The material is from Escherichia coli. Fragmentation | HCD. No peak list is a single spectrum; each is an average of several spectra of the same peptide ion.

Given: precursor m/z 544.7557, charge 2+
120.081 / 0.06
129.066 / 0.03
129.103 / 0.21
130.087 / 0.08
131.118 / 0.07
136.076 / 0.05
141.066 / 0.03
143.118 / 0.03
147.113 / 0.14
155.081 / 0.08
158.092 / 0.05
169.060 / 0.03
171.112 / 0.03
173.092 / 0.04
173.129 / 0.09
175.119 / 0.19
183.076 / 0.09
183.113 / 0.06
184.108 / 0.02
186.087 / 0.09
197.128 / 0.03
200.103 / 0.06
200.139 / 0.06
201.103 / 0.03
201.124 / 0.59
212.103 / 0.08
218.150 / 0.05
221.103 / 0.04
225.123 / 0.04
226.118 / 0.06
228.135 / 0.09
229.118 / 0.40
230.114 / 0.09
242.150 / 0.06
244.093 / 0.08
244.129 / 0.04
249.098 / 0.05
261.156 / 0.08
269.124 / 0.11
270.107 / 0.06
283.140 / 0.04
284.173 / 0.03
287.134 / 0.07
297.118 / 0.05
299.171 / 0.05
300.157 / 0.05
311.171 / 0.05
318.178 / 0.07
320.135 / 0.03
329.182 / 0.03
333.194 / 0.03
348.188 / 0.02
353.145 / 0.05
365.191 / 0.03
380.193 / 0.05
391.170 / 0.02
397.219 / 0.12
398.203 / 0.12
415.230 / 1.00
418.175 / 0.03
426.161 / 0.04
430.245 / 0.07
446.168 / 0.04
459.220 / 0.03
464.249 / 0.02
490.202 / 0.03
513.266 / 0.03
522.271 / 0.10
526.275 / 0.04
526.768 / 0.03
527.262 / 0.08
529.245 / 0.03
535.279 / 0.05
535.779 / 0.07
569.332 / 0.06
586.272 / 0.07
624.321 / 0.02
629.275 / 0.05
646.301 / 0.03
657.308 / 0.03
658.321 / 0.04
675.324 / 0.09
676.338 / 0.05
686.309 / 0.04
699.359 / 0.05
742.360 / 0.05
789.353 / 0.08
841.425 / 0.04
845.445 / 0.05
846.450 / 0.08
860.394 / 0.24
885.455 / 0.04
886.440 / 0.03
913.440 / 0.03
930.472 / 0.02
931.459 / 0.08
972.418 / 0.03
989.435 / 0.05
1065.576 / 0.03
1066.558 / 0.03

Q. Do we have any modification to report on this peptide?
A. No modifications to list.

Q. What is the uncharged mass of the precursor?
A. 1087.497 Da, found by subtracting 1.00728 from the m/z and multiplying the difference by 2.

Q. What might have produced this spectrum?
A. VEANEMPGNK (high, 99%)

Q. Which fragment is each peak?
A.
129.103 → y1-H2O
130.087 → y1-NH3
147.113 → y1
155.081 → internal PG
158.092 → internal AN-CO
186.087 → internal AN
201.124 → a2
229.118 → b2
244.093 → internal NE
244.129 → y2-NH3
261.156 → y2
269.124 → internal PGN
300.157 → b3
318.178 → y3
397.219 → y4-H2O
398.203 → y4-NH3
415.230 → y4
446.168 → internal ANEM
529.245 → y5-NH3
657.308 → y6-H2O
789.353 → y7
860.394 → y8
972.418 → y9-NH3
989.435 → y9

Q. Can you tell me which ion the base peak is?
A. m/z 415.230, ion y4, the last 4 residues (PGNK), charge 1+.

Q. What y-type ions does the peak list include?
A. y1, y2, y3, y4, y7, y8 and y9.